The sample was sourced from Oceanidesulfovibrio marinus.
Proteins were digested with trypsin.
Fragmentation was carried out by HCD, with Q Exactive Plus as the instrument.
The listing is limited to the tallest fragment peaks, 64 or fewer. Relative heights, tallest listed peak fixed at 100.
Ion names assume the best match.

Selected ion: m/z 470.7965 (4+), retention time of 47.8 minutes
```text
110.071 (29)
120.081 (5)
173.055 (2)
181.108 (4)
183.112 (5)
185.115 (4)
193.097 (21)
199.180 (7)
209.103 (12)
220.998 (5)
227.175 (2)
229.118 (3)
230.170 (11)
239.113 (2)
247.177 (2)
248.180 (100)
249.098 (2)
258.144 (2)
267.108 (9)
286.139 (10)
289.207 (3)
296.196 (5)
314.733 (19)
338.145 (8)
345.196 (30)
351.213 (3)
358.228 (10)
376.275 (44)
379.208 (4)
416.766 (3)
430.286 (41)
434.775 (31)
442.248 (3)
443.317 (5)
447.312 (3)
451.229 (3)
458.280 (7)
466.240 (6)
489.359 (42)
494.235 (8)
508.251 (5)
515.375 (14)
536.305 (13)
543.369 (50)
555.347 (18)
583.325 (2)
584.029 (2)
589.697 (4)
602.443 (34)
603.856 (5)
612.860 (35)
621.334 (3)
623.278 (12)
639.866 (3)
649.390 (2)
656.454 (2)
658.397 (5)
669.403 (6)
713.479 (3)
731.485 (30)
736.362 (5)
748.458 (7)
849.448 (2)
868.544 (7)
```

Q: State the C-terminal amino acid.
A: K, lysine.

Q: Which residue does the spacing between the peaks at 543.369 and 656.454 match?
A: That is a gap of 113.085, so it matches leucine or isoleucine (L/I) (residue mass 113.084).

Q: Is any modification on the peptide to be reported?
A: Yes, namely a TMT 6/10/11-plex tag on the N-terminus and a TMT 6/10/11-plex tag on K13.

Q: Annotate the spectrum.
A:
376.28 → y1 +K(tmt)
489.36 → y2 +L
602.44 → y3 +I
731.49 → y4 +E
868.54 → y5 +H
434.78 → y5²⁺
555.35 → y8²⁺ +GLA
612.86 → y9²⁺ +D
669.40 → y10²⁺ +L
430.29 → b2 +(tmt)-IS
543.37 → b3 +L
656.45 → b4 +L
639.87 → b10²⁺
713.48 → y4-H2O
603.86 → y9-H2O²⁺
515.38 → a3
173.06 → int. DG
181.11 → int. AH-CO
199.18 → int. LL-CO
209.10 → int. AH
227.18 → int. LL
229.12 → int. LD
239.11 → int. HE-CO
249.10 → int. HE-H2O
267.11 → int. HE
286.14 → int. LDG
338.15 → int. AHE
379.21 → int. GLAH
451.23 → int. LAHE
110.07 → H immonium
230.17 → intact tag

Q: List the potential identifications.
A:
1) (tmt)-ISLLDGLAHEILK(tmt)	99%

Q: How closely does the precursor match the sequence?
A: Calculation gives m/z 470.7960, hence an error of +1.1 ppm.

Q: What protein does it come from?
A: Glycolate oxidase iron-sulfur subunit (DQK91_10495, A0A6P1ZFR7), residues 48 to 60.

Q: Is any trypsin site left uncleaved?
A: The peptide contains none.

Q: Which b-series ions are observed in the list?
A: b2, b3, b4 and b10.